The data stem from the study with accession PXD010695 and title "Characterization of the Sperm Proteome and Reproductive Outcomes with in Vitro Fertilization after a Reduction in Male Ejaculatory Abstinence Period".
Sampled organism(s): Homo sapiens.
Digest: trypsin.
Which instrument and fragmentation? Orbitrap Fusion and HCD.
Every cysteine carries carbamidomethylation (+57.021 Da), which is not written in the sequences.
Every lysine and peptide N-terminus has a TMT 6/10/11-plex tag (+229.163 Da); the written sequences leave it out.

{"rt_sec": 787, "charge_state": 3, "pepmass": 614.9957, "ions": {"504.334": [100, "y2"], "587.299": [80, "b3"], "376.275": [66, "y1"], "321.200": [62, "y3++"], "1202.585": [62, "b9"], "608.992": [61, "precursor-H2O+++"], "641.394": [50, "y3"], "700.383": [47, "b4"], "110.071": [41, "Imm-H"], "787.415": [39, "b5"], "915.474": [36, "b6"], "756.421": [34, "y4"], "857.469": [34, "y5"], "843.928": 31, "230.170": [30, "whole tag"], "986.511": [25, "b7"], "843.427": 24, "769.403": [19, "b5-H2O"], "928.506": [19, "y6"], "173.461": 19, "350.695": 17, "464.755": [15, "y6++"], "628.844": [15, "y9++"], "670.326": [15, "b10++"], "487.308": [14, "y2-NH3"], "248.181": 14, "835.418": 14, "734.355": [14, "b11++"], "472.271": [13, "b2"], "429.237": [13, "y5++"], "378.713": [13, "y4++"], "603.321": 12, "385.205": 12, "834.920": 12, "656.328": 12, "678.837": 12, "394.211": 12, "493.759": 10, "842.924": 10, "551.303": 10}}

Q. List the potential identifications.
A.
1) NQDLSQATDHQK: 99%

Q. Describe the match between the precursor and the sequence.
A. We calculate m/z 614.9952, so the error is +0.8 ppm.

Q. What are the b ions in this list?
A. b2, b3, b4, b5, b6, b7, b9, b10 and b11.

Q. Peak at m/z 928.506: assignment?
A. Ion y6 is the peak at m/z 928.506: the last 6 residues (ATDHQK), charge 1+.

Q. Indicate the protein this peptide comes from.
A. Uncharacterized protein SPEM3 (SPEM3, A0A1B0GUW6), residues 821 to 832.